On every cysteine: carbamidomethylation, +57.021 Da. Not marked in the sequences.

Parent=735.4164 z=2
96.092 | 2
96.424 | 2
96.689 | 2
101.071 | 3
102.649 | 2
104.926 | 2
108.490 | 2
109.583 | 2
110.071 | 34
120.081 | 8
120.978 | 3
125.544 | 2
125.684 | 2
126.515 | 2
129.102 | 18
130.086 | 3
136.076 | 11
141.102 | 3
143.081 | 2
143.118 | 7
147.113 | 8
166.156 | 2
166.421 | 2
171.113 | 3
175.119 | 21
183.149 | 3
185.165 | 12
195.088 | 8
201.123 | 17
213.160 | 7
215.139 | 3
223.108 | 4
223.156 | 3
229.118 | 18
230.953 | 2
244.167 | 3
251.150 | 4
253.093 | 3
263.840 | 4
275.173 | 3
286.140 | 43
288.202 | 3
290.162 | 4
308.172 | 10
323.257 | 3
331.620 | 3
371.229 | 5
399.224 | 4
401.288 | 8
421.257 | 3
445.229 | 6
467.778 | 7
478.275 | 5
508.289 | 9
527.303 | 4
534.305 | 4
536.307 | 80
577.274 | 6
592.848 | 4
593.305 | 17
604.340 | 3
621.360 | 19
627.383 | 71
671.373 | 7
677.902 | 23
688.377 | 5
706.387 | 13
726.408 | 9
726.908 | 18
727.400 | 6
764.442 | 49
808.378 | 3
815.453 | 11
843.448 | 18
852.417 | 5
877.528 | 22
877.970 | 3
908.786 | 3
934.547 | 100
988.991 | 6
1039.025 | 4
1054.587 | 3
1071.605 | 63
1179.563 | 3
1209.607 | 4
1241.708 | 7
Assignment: DLGIHGLHPELIR, probability 0.99
Modifications: none | Elemental formula: C66H108N20O18 | Precursor error: +2.2 ppm | Matched intensity: 78% | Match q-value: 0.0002 | Source protein: Ribonuclease Y (rny, A0A2M8TSH2) | Species: Prevotella intermedia | Neutral mass: 1468.818 Da
Peak annotations: 934.547 (y8) | 536.307 (y9^2) | 627.383 (y5) | 1071.605 (y9) | 764.442 (y6) | 286.140 (b3) | 110.071 (immonium H) | 677.902 (y12^2) | 877.528 (y7) | 175.119 (y1) | 621.360 (y11^2) | 843.448 (b8) | 229.118 (b2) | 726.908 (precursor-NH3^2) | 201.123 (a2) | 593.305 (b6) | 706.387 (b7) | 815.453 (a8) | 308.172 (internal-GIH) | 726.408 (precursor-H2O^2) | 195.088 (internal-HG) | 401.288 (y3) | 143.118 (internal-LG-CO) | 1241.708 (y11) | 467.778 (y8^2) | 445.229 (internal-HGLH) | 371.229 (a4) | 688.377 (b7-H2O) | 251.150 (internal-IH) | 399.224 (b4) | 592.848 (y10^2) | 527.303 (y9-H2O^2) | 288.202 (y2) | 421.257 (internal-LGIH) | 1054.587 (y9-NH3) | 171.113 (internal-LG) | 223.156 (internal-IH-CO)

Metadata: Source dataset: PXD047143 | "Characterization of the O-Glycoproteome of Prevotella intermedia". The sample comes from Prevotella intermedia ATCC 25611 = DSM 20706. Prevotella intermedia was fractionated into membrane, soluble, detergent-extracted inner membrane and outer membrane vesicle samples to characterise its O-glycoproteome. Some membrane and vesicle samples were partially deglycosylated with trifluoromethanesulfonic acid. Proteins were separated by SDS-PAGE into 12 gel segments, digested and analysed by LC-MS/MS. The sample: strain: ATCC 25611. Peptides were generated by digestion with trypsin. Acquired on Orbitrap Fusion Lumos.